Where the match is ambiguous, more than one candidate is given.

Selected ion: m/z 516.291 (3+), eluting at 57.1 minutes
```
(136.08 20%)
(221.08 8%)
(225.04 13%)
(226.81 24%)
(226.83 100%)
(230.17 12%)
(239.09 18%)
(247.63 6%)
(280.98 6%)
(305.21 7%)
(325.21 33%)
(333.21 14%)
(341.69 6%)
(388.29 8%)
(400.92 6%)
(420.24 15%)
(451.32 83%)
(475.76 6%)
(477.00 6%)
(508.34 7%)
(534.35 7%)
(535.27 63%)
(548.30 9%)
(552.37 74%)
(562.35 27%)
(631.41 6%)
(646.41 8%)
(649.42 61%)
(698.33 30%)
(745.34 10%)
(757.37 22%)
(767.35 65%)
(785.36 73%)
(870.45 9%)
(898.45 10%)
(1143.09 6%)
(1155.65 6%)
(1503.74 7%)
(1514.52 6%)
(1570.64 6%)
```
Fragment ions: 451.32 (y1); 552.37 (y2); 785.36 (b4); 767.35 (b4-H2O); 535.27 (b2); 649.42 (y3); 325.21 (y3(2+)); 698.33 (b3); 757.37 (a4); 136.08 (imm Y); 420.24 (b1); 898.45 (b5); 870.45 (a5); 534.35 (y2-H2O); 305.21 (whole tag); 631.41 (y3-H2O)
Peptide call: [+304.2071]-DDYSLPTK[+304.2071] (confidence 99%)
Chemical formula: C57[13C]14H113N11[15N]4O22
Explained intensity: 64%
Bonds covered: 7 of 7
Protein: Universal stress protein (Bd3193, Q6MIG5)
Taxon: Bdellovibrio bacteriovorus
Observed mass: 1545.851 Da

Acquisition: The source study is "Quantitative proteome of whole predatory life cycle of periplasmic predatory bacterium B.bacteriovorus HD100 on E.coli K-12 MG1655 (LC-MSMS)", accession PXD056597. In terms of species, the sample is from Bdellovibrio bacteriovorus HD100. Recorded for this sample: strain: HD100 and K-12 MG1655; material: cell pellet; genotype: wild type; medium: Ca/HEPES buffer. The protein sample was treated with trypsin for digestion. For these measurements the instrument was Orbitrap Fusion Lumos.